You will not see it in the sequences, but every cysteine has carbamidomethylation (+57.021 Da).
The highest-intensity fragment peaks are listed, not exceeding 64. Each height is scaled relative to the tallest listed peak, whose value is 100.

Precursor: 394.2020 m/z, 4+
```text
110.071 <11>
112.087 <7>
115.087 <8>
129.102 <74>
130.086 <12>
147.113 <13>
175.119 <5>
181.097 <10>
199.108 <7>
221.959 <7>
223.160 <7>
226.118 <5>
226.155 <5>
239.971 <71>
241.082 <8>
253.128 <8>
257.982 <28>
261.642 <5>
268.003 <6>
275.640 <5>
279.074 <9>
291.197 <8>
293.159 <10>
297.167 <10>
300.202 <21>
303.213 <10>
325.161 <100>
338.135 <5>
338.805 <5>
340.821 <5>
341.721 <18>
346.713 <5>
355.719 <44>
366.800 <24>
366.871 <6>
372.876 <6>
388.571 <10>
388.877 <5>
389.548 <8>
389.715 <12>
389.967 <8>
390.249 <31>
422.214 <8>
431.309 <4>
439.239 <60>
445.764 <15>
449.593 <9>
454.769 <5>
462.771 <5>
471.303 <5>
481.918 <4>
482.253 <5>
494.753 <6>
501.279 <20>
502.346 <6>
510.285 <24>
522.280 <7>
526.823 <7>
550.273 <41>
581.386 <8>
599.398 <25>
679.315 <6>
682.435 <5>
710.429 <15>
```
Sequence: EGRPQEPT[Phospho]PAKRK (0.99)
Molecular formula: C63H109N22O23P | Calculated mass: 1572.7774 Da | Share of listed intensity explained: 51% | Backbone bonds with an ion: 7 of 12 | From protein: Serine/arginine repetitive matrix protein 2 (Srrm2, Q8BTI8) | Position in protein: 2546-2558 | Protein's organism: Mus musculus | Precursor neutral mass: 1572.779 Da | Residues the ladder does not order: G2-E6, P7-T8
Labelled peaks:
```text
110.071 <11> = unknown
112.087 <7> = Imm-R-NH3
115.087 <8> = unknown
129.102 <74> = y1-H2O
130.086 <12> = y1-NH3
147.113 <13> = y1
175.119 <5> = unknown
181.097 <10> = unknown
199.108 <7> = unknown
221.959 <7> = unknown
223.160 <7> = unknown
226.118 <5> = PQ internal
226.155 <5> = unknown
239.971 <71> = unknown
241.082 <8> = unknown
253.128 <8> = unknown
257.982 <28> = unknown
261.642 <5> = unknown
268.003 <6> = unknown
275.640 <5> = b5-H2O++
279.074 <9> = PT[Phospho] internal
291.197 <8> = unknown
293.159 <10> = y7+++
297.167 <10> = unknown
300.202 <21> = y5++
303.213 <10> = y2
325.161 <100> = b3-H2O
338.135 <5> = unknown
338.805 <5> = unknown
340.821 <5> = unknown
341.721 <18> = y6-H3PO4++
346.713 <5> = unknown
355.719 <44> = unknown
366.800 <24> = unknown
366.871 <6> = unknown
372.876 <6> = unknown
388.571 <10> = unknown
388.877 <5> = unknown
389.548 <8> = unknown
389.715 <12> = unknown
389.967 <8> = unknown
390.249 <31> = y7-H3PO4++
422.214 <8> = b4-H2O
431.309 <4> = y3
439.239 <60> = y7++
445.764 <15> = unknown
449.593 <9> = unknown
454.769 <5> = y8-H3PO4++
462.771 <5> = unknown
471.303 <5> = unknown
481.918 <4> = unknown
482.253 <5> = y12+++
494.753 <6> = y8-H2O++
501.279 <20> = unknown
502.346 <6> = y4
510.285 <24> = unknown
522.280 <7> = unknown
526.823 <7> = unknown
550.273 <41> = b5-H2O
581.386 <8> = unknown
599.398 <25> = y5
679.315 <6> = b6-H2O
682.435 <5> = y6-H3PO4
710.429 <15> = unknown
```

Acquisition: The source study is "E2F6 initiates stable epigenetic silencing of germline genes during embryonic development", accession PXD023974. Taxon: Mus musculus. Recorded for this sample: strain: E14TG2a embryonic stem cells; material: nuclear extract; genotype: 3xHA-E2F6 expressing; treatment: anti-HA immunoprecipitation. Measurements were performed with Q Exactive Plus as the instrument.